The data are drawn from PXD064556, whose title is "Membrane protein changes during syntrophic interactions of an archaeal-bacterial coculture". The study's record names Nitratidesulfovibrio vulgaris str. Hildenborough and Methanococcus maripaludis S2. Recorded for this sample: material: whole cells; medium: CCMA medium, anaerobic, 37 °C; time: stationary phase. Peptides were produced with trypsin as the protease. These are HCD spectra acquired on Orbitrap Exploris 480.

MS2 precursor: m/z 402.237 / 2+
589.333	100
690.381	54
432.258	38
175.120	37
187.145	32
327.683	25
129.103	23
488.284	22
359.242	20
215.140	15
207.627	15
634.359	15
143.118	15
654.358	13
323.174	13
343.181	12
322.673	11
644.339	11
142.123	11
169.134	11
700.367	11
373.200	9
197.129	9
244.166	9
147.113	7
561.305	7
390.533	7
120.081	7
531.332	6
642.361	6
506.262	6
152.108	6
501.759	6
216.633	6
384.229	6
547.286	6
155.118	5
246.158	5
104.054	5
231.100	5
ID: LTTELAR
How sure: 0.99
Formula: C34H62N10O12 | Cleavages seen: 6 of 6 | Protein's organism: Nitratidesulfovibrio vulgaris | Order not shown by the fragments: none
Assignments: y1 = 175.12 | y2 = 246.16 | y3 = 359.24 | y4 = 488.28 | y5 = 589.33 | y6 = 690.38 | b2 = 215.14 | b2-H2O = 197.13 | a2 = 187.15 | internal-TE = 231.10